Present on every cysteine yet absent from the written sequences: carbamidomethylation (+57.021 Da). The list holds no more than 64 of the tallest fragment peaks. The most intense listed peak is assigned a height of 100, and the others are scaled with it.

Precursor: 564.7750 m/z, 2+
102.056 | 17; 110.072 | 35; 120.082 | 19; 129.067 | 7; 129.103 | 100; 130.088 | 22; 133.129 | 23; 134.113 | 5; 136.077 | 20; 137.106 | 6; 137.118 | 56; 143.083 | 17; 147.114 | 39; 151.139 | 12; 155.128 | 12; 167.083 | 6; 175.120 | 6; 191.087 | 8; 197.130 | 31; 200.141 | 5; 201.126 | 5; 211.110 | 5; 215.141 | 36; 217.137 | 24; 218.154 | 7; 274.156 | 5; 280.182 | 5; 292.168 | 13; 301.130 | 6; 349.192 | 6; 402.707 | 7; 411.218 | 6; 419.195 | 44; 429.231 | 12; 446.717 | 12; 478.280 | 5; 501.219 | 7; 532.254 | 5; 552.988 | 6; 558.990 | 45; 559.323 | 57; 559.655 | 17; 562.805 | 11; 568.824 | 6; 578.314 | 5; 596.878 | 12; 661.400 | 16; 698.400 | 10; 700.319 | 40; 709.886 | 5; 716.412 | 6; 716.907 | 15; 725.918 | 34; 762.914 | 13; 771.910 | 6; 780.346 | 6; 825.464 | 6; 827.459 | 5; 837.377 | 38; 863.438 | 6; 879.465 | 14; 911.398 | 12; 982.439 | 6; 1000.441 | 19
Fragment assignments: imm H = 110.072, y_1-H2O = 129.103, y_1-NH3 = 130.088, imm Y = 136.077, y_1 = 147.114, y_2-H2O = 200.141, y_2-NH3 = 201.126, y_2 = 218.154, b_2-H2O = 274.156, b_2 = 292.168, y_3 = 349.192, b_3-H2O = 411.218, y_7²⁺ = 419.195, b_3 = 429.231, y_6 = 700.319, b_6 = 780.346, y_7 = 837.377, b_7 = 911.398, b_8 = 982.439, y_8 = 1000.441
Possible sequences: {"KYHGYMMAK": 0.99}
Mods: none
Formula: C51H77N13O12S2
Theoretical neutral mass: 1127.5256 Da
Precursor error: +8.7 ppm
Share of listed intensity explained: 41%
Bond coverage: 6 of 8
Protein: Dipeptidyl peptidase 8 (DPP8, Q6V1X1)
Location: 70-78
Species: Homo sapiens
Order not shown by the fragments: G4-M6

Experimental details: Sample from Homo sapiens. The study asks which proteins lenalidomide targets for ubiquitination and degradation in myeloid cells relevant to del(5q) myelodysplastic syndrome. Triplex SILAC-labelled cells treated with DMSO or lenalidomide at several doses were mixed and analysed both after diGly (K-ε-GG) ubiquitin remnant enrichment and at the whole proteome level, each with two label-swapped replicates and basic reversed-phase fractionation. The sample: extract: whole proteome; method: triplex SILAC (light/medium/heavy), basic reversed-phase fractionation, Q Exactive; silac mix: light lenalidomide 1 uM, medium lenalidomide 10 uM, heavy DMSO; fraction: 02. Peptides were produced with trypsin as the protease. These are HCD spectra.